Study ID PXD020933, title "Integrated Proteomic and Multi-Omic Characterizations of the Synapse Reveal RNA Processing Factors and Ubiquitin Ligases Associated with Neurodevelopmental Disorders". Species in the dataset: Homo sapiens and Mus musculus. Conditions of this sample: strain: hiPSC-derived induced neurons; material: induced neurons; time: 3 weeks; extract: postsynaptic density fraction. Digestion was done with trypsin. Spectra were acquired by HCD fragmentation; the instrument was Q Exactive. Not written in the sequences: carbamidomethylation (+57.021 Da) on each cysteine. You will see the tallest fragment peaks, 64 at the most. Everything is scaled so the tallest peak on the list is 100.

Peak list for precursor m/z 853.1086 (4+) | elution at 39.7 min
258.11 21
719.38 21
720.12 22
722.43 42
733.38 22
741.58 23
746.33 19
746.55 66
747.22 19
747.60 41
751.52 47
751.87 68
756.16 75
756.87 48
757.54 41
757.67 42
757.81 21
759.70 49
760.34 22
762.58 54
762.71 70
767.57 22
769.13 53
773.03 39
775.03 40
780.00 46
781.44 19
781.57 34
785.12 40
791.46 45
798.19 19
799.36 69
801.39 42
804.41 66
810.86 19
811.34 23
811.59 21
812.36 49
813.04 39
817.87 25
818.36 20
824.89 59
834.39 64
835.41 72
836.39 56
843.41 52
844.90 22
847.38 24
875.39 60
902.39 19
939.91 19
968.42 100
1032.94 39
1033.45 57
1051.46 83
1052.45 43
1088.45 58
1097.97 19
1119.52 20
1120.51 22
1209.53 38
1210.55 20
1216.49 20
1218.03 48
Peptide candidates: not identified